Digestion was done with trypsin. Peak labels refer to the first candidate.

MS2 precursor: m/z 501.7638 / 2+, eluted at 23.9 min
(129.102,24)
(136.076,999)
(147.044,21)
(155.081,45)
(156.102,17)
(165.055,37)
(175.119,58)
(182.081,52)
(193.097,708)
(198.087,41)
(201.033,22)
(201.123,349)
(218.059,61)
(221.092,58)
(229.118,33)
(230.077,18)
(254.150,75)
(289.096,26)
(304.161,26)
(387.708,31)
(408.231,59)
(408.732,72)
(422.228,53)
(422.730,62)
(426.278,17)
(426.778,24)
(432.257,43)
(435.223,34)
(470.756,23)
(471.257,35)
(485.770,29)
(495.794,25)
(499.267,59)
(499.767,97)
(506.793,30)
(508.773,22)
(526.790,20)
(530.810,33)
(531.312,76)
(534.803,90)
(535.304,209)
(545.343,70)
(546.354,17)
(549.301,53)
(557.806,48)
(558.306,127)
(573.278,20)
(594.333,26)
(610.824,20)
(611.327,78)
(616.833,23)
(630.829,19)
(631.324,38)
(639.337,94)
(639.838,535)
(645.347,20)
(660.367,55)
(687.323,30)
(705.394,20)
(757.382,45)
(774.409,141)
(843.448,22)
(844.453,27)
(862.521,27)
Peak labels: y1 = 175.12, y2 = 304.16, y3 = 432.26, y4 = 545.34, y5 = 660.37, y6 = 774.41, y6(2+) = 387.71, b2 = 229.12, y6-NH3 = 757.38, a2 = 201.12
Candidate peptides:
  DINDLKER (0.99)
Modified residues: none; Elemental formula: C41H71N13O16; Intensity explained: 16%; Bond coverage: 6 of 7; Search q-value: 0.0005; Source protein: 3-hydroxyacyl-CoA dehydrogenase (GCM10007049_11080, A0A918PRJ7); Residues: 344-351; Protein's organism: Echinicola pacifica